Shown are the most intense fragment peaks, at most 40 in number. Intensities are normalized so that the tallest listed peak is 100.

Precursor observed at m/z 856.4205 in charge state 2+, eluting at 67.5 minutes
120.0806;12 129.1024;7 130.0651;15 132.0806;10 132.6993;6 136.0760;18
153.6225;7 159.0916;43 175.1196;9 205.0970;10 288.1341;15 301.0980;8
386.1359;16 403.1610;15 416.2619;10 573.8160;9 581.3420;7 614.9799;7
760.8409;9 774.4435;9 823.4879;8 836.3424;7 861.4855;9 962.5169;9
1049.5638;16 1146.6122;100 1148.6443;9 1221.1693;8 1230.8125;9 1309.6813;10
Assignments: imm. Y (136.08) | imm. W (159.09) | y_1 (175.12) | b_2 (288.13) | b_3 (403.16) | y_3 (416.26) | y_11++ (573.82) | y_7 (774.44) | y_8 (861.49) | y_9 (962.52) | y_10 (1049.56) | y_11 (1146.61) | y_12 (1309.68)
Assignment: WTDYPSTSSTAVIQR, 0.99
Mods: none
Bond coverage: 9 of 14

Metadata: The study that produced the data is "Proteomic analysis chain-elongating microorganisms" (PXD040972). Digestion protease: trypsin. How were the spectra acquired? On Q Exactive, using HCD.